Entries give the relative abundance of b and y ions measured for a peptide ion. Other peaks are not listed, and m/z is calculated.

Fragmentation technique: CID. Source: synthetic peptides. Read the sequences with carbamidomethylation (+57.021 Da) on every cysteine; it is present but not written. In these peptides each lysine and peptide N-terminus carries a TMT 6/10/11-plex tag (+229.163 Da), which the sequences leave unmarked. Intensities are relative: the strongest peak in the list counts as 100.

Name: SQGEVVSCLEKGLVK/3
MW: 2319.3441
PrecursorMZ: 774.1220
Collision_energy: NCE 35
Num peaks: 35
317.202 12 b1
376.276 72 y1
445.261 15 b2
475.344 40 y2
502.282 93 b3
566.379 14 y6^2
588.428 17 y3
622.921 23 y7^2
631.325 57 b4
645.450 87 y4
702.936 27 y8^2
730.393 59 b5
746.452 100 y9^2
795.986 22 y10^2
829.462 49 b6
838.458 88 b11^2
845.521 62 y11^2
866.969 68 b12^2
910.042 46 y12^2
916.494 22 b7
923.511 97 b13^2
938.553 62 y13^2
973.045 55 b14^2
1002.708 49 y5
1076.524 11 b8
1131.750 11 y6
1189.608 13 b9
1244.834 7 y7
1318.651 32 b10
1404.865 3 y8
1491.897 10 y9
1590.965 4 y10
1675.909 2 b11
1690.034 2 y11
1846.014 1 b13

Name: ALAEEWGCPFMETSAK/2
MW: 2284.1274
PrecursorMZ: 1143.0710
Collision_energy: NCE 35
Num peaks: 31
376.276 23 y1
414.291 29 b2
447.313 16 y2
485.328 35 b3
534.345 17 y3
570.302 1 y8^2
614.371 54 b4
635.393 34 y4
743.414 100 b5
764.435 25 y5
836.389 1 y12^2
895.476 27 y6
900.910 3 y13^2
929.493 51 b6
986.514 50 b7
992.971 2 y15^2
1042.544 41 y7
1146.545 8 b8
1243.598 1 b9
1299.627 15 y9
1356.649 44 y10
1390.666 8 b10
1521.707 5 b11
1542.728 26 y11
1650.749 4 b12
1671.771 6 y12
1751.797 2 b13
1800.813 6 y13
1838.829 1 b14
1871.851 2 y14
1909.866 1 b15

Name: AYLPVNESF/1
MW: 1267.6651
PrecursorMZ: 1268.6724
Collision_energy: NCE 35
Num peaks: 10
464.271 42 b2
577.355 100 b3
674.407 9 b4
692.325 29 y6
773.476 27 b5
805.409 9 y7
887.519 24 b6
968.472 3 y8
1016.561 68 b7
1103.593 35 b8

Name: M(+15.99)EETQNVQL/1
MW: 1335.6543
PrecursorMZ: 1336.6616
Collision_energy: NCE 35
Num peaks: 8
506.248 2 b2
635.291 8 b3
736.339 8 b4
864.397 19 b5
960.463 3 y8
978.440 39 b6
1077.508 100 b7
1205.567 66 b8

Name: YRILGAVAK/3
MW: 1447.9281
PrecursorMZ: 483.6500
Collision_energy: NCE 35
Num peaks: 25
273.694 2 y3^2
275.171 16 b2^2
309.213 4 y4^2
331.713 7 b3^2
376.276 42 y1
388.255 9 b4^2
393.234 4 b1
394.266 11 y6^2
416.766 20 b5^2
447.313 100 y2
452.284 33 b6^2
501.819 22 b7^2
528.858 4 y8^2
537.337 20 b8^2
546.381 53 y3
549.335 2 b2
617.418 11 y4
662.419 11 b3
674.440 27 y5
775.503 4 b4
787.524 7 y6
900.608 4 y7
903.561 4 b6
1002.630 7 b7
1073.667 4 b8